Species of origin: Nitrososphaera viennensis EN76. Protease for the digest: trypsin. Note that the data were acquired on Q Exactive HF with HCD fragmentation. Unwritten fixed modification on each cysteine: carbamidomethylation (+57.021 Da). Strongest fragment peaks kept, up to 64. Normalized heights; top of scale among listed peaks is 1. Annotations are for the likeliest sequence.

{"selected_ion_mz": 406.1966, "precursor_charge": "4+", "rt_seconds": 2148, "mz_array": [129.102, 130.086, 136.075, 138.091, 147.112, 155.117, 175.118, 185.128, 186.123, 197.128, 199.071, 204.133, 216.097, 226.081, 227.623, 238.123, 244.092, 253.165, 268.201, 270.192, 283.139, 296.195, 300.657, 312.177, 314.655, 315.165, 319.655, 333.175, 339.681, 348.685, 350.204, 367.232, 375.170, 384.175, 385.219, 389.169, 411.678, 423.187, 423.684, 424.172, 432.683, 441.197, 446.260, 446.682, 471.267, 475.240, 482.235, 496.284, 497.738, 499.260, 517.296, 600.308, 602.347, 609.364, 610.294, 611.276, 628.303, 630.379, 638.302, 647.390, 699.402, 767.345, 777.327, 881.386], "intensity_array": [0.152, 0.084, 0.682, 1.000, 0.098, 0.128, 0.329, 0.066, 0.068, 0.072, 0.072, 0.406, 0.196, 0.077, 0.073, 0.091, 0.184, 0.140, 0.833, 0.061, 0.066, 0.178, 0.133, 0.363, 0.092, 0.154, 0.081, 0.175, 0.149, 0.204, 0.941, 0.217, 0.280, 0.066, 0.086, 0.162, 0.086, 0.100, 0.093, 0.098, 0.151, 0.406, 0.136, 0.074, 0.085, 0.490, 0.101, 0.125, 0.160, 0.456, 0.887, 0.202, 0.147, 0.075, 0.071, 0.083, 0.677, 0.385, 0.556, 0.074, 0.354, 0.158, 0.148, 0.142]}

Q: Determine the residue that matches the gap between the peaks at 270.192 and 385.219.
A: Gap 115.027: aspartate (D), residue mass 115.027.

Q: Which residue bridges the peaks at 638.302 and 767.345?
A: Between the peaks lies a gap of 129.043, matching glutamate (E), for which the residue mass is 129.043.

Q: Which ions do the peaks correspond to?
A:
ion	m/z
y1	175.118
y2	312.177
y3	475.240
y3(2+)	238.123
y4	638.302
y4(2+)	319.655
y5	767.345
y5(2+)	384.175
y6	881.386
y6(2+)	441.197
y7(2+)	497.738
b2	270.192
b3	385.219
b4	499.260
b5	628.303
b5(2+)	314.655
y6-17(2+)	432.683
b2-17	253.165
b4-17	482.235
b5-18	610.294
b5-17	611.276
a4	471.267
a5	600.308
imm. Y	136.075

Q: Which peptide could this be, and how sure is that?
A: LRDNELNEYYHR 0.99